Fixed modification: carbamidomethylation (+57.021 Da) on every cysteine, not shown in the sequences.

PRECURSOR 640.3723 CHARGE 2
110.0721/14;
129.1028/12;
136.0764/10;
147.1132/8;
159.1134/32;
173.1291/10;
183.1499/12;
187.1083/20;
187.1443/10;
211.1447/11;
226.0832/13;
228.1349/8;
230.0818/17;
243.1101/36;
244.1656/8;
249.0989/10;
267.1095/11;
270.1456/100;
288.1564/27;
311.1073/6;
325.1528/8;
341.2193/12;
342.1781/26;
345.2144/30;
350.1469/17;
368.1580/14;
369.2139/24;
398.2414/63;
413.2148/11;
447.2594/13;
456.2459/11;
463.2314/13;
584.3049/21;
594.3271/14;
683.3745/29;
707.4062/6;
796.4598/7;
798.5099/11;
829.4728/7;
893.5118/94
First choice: SVTVPLVGEPGPK
How sure: 90%
Mods: none
Formula: C58H98N14O18
Calculated mass: 1278.7184 Da
Precursor mass error: +9.1 ppm
Explained intensity: 60%
Cleavages seen: 9 of 12
From protein: Vacuolar protein sorting-associated protein 72 homolog (VPS72, Q15906)
Protein's organism: Homo sapiens
Residues whose order the peaks leave open: S1-V2, G8-E9, P10-G11
Identified fragments:
147.11,y1
244.17,y2
398.24,y4
584.30,y6
683.37,y7
796.46,y8
893.51,y9
447.26,y9++
187.11,b2
288.16,b3
129.10,y1-H2O
270.15,b3-H2O
369.21,b4-H2O
159.11,a2
183.15,PL-CO internal
211.14,PL internal

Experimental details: Sampled organism(s): Homo sapiens. Fragmentation used: HCD.